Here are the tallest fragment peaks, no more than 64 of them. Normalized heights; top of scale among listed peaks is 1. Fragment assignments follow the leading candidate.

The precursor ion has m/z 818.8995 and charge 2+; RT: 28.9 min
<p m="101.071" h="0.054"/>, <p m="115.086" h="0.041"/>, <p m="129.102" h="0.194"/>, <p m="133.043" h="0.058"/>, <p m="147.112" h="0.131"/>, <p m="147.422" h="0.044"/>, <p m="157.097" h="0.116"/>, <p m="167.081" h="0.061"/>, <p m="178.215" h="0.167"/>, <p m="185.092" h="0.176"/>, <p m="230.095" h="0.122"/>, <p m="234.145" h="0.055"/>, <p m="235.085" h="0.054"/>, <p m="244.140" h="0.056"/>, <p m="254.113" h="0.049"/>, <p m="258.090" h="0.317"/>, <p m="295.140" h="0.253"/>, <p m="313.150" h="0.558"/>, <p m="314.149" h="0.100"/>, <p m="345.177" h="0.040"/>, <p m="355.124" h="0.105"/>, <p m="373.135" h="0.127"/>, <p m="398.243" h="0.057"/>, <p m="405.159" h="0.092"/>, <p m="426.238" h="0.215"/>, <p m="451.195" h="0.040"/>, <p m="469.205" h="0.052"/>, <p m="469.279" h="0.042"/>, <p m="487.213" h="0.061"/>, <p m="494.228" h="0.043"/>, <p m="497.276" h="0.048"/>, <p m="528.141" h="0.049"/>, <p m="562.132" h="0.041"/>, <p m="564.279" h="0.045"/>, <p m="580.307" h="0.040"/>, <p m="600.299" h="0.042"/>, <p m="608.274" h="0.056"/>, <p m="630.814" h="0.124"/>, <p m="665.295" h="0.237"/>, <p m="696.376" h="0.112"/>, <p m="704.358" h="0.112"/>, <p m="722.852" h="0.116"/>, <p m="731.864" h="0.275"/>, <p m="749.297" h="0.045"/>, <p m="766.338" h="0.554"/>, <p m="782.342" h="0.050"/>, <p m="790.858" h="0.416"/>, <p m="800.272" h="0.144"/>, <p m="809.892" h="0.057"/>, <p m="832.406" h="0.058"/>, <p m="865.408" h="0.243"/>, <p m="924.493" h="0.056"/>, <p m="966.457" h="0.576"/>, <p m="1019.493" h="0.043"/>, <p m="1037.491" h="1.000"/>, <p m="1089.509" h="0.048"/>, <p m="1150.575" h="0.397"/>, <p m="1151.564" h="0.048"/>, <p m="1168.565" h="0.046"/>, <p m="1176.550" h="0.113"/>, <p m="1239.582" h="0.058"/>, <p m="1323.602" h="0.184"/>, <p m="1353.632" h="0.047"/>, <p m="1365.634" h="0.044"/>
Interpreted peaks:
m/z 147.112: y1
m/z 234.145: y2
m/z 494.228: y4
m/z 608.274: y5
m/z 665.295: y6
m/z 766.338: y7
m/z 865.408: y8
m/z 966.457: y9
m/z 1037.491: y10
m/z 1150.575: y11
m/z 731.864: y14++
m/z 487.213: b5
m/z 600.299: b6
m/z 129.102: y1-H2O
m/z 345.177: y3-H2O
m/z 630.814: y12-H2O++
m/z 722.852: y14-H2O++
m/z 254.113: b3-H2O
m/z 469.205: b5-H2O
m/z 809.892: parent-H2O++
m/z 157.097: int SP-CO
m/z 167.081: int SP-H2O
m/z 185.092: int SP
m/z 295.140: int PSQ-H2O
m/z 313.150: int PSQ
m/z 426.238: int PSQI
m/z 497.276: int PSQIA
m/z 101.071: immonium Q
m/z 314.149: int PSQ M+1
m/z 1151.564: y11 M+1
ID: SSPSQIATVTGNMESK
Confidence: high
Modifications: none
Chemical formula: C66H113N19O27S
Mass error: +4.3 ppm
Share of listed intensity explained: 66%
Bonds covered: 11 of 15

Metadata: Recorded for this sample: run type: standard; material: synthetic tryptic peptide pool. Mass spectrometer Orbitrap Fusion ETD, fragmentation HCD. No biological sample was used; the peptides were synthesised.